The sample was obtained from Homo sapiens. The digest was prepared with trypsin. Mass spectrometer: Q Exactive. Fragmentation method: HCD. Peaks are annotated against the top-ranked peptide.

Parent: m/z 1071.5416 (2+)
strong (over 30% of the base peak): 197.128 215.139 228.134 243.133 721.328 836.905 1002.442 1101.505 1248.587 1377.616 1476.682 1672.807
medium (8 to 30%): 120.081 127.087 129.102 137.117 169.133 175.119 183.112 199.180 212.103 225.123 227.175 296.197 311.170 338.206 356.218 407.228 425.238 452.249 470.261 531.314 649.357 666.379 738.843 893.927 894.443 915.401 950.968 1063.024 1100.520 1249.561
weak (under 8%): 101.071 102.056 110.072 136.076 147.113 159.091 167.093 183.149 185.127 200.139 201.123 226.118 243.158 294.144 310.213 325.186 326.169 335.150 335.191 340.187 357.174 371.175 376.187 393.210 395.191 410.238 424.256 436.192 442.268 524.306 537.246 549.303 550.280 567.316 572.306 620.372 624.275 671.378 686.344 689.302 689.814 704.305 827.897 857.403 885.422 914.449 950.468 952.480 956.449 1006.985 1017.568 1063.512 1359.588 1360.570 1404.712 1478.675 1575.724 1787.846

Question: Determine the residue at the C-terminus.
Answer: R = arginine.

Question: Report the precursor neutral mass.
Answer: 2141.069 Da. Working: subtract the proton mass 1.00728 from the m/z, then multiply by 2.

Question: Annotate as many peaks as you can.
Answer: y1 at 175.12, y2 at 335.15, y3 at 436.19, y4 at 537.25, y5 at 624.28, y6 at 721.33, y7 at 915.40, y8 at 1002.44, y9 at 1101.51, y10 at 1248.59, y11 at 1377.62, y11++ at 689.30, y12 at 1476.68, y12++ at 738.84, y14 at 1672.81, y14++ at 836.91, y15++ at 893.93, y16++ at 950.47, b2 at 243.13, b3 at 356.22, b4 at 470.26, b5 at 567.32, b6 at 666.38, y6-NH3 at 704.31, y11-H2O at 1359.59, y11-NH3 at 1360.57, y14-H2O++ at 827.90, y15-NH3++ at 885.42, b2-H2O at 225.12, b3-H2O at 338.21, b4-H2O at 452.25, b5-H2O at 549.30, b5-NH3 at 550.28, b6-NH3 at 649.36, b12-NH3 at 1404.71, a1 at 102.06, a2 at 215.14, a4 at 442.27, precursor-NH3++ at 1063.02, internal PV-CO at 169.13, internal PV at 197.13, internal LL-CO at 199.18, internal LN-CO at 200.14, internal NP at 212.10, internal LL at 227.18, internal LN at 228.13, internal PVV at 296.20, internal NPV at 311.17, internal LNP at 325.19, internal VEF at 376.19, internal NPVV at 410.24, internal LNPV at 424.26, internal PVVE at 425.24, internal PVVEF at 572.31, internal PVVEFV at 671.38, imm. H at 110.07, imm. F at 120.08, y16++ isotope at 950.97

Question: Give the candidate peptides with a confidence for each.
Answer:
1) ELLNPVVEFVSH(+57.02)PSTTC(+57.02)R (strong)

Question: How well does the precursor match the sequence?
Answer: Compared with the calculated m/z (1071.5360), the error amounts to +5.2 ppm.

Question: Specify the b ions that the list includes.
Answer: b2, b3, b4, b5 and b6.

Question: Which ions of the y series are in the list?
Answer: y1, y2, y3, y4, y5, y6, y7, y8, y9, y10, y11, y12, y14, y15 and y16.